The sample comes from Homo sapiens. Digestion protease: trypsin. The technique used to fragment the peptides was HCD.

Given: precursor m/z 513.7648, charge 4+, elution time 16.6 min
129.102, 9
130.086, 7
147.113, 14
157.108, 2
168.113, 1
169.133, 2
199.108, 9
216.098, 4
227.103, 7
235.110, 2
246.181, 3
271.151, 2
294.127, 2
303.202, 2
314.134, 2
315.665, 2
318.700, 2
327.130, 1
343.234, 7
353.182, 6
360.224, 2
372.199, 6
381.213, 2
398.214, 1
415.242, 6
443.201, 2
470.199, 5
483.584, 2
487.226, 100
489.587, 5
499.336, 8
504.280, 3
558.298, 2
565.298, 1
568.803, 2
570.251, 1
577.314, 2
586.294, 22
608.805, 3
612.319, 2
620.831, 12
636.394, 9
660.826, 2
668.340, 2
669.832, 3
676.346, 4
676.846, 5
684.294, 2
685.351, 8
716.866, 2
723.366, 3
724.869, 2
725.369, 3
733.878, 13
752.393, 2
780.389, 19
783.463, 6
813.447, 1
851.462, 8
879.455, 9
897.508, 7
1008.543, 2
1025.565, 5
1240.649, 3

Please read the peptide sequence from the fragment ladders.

Neutral mass 2051.030 Da (precursor m/z 513.7648, 4+).

y ions, from the C-terminus, starting at water plus a proton (19.018):
y1 147.113: +128.095 = K
y2 246.181: +99.068 = V
y3 343.234: +97.053 = P
y4 499.336: +156.102 = R
y5 636.394: +137.058 = H
y6 783.463: +147.069 = F
y7 897.508: +114.045 = N
y8 1025.565: +128.057 = Q
y10 1240.649: +215.084 = a gap that could be N + T, or Q + S
What remains between the final y ion and the whole peptide (MH+)? 811.39 = a gap of unknown composition

Here is the b series, read from the N-terminus and starting from a proton (1.007):
b2 271.151: +270.144 = a gap that could be N + R
b3 372.199: +101.048 = T
b4 487.226: +115.027 = D
b5 586.294: +99.068 = V

Between the cleavages of b 586.294 and y 1240.649, by the precursor mass: 226.10 = a gap that could be E + P

The steps fix <270.144>TDV<226.10><215.084>QNFHRPVK, where a mass stands for residues that they leave open.

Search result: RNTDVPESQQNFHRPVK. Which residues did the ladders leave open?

RN weighs 270.144, for the gap of 270.144.
PE weighs 226.095, for the gap of 226.10.
SQ weighs 215.091, for the gap of 215.084.
Its calculated mass is 2051.030 Da, and the precursor gives 2051.030.

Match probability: 0.99
Marked peaks:
- 487.226: b4
- 586.294: b5
- 147.113: y1
- 733.878: y12^2+
- 620.831: y10^2+
- 129.102: y1-H2O
- 199.108: int. PE-CO
- 636.394: y5
- 685.351: y11^2+
- 499.336: y4
- 343.234: y3
- 130.086: y1-NH3
- 897.508: y7
- 227.103: int. PE
- 783.463: y6
- 372.199: b3
- 470.199: b4-NH3
- 489.587: y12^3+
- 676.846: y11-NH3^2+
- 1025.565: y8
- 676.346: y11-H2O^2+
- 216.098: int. NT
- 246.181: y2
- 725.369: y12-NH3^2+
- 1240.649: y10
- 314.134: int. PES
- 724.869: y12-H2O^2+
- 612.319: y10-NH3^2+
- 558.298: a5
- 684.294: int. PESQQN
- 1008.543: y8-NH3
- 568.803: y9-NH3^2+
- 271.151: b2
- 318.700: y5^2+
- 577.314: y9^2+
- 235.110: b4-H2O^2+
- 570.251: int. PESQQ